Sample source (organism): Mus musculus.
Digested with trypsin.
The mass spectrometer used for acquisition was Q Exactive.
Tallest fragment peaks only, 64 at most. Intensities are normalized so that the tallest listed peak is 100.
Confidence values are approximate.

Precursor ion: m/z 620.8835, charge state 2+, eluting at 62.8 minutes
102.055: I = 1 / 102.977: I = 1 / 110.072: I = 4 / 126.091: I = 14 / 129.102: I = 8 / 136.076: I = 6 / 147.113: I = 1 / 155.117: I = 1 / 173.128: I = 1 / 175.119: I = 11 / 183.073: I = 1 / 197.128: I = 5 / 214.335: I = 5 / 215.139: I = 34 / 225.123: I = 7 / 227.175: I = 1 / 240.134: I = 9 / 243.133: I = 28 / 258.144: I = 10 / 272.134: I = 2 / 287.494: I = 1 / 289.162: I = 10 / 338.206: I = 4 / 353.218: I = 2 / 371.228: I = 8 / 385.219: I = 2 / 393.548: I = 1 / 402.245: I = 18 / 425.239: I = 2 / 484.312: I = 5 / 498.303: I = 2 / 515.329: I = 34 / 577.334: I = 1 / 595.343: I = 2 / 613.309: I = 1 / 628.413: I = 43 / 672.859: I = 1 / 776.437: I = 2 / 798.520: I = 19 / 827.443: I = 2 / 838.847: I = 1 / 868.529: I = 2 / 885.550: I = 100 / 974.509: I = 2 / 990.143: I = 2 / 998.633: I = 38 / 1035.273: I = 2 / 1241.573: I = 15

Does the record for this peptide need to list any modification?
Affirmative: acetylation on K5.

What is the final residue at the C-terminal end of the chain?
R, that is, arginine.

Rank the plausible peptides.
ELISK(ac)ILLNR, confident

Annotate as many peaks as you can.
885.550	y7
628.413	y5
998.633	y8
515.329	y4
215.139	a2
243.133	b2
798.520	y6
402.245	y3
126.091	immonium K(ac)-NH3
175.119	y1
289.162	y2
258.144	int(SK(ac))
240.134	int(SK(ac)-H2O)
371.228	int(ISK(ac))
225.123	b2-H2O
484.312	int(LISK(ac))
338.206	b3-H2O
868.529	y7-NH3
272.134	y2-NH3
385.219	y3-NH3
353.218	int(ISK(ac)-H2O)
595.343	b5-H2O
498.303	y4-NH3
425.239	b4-H2O
102.055	a1
227.175	int(LI)

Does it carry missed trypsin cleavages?
No, none.

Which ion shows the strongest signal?
The peak at m/z 885.550 belongs to y7, i.e. the last 7 residues (SKILLNR), charge 1+.

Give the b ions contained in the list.
b2.